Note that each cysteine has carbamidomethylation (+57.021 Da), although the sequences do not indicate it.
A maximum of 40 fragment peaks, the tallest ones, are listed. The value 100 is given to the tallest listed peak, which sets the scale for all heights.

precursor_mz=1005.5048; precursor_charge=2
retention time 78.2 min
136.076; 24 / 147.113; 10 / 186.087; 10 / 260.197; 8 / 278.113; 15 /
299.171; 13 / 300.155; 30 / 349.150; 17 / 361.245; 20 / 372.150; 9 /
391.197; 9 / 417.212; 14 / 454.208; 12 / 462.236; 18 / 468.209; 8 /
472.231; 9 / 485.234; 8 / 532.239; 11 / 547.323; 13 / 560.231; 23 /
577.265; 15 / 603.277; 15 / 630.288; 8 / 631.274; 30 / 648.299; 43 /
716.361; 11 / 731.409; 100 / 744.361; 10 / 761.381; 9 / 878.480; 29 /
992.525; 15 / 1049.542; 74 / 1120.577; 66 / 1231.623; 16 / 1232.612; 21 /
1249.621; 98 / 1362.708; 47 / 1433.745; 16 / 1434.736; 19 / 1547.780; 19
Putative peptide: ADLYNAIEAGNFPSWTLK
Conf.: 0.99
Modifications: none | Monoisotopic mass: 2008.9894 Da | Mass error: +2.8 ppm | Backbone bonds with an ion: 14 of 17 | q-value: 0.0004 | Observed mass: 2008.995 Da | Order taken from the database: A1-L3, P13-S14
Marked peaks: Imm-Y (136.076), y1 (147.113), internal NA (186.087), y2 (260.197), internal YN (278.113), internal NAI (299.171), b3 (300.155), internal YNA (349.150), y3 (361.245), internal EAGN (372.150), internal LYN (391.197), internal LYNA (462.236), y4 (547.323), b5-NH3 (560.231), b5 (577.265), b6-H2O (630.288), b6-NH3 (631.274), b6 (648.299), y6 (731.409), b7-NH3 (744.361), b7 (761.381), y7 (878.480), y8 (992.525), y9 (1049.542), y10 (1120.577), y11-H2O (1231.623), y11 (1249.621), y12 (1362.708), y13 (1433.745), y13 isotope (1434.736), y14 (1547.780)

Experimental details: The digestion used trypsin. The peptide ions were fragmented by HCD; the mass spectrometer was Q Exactive.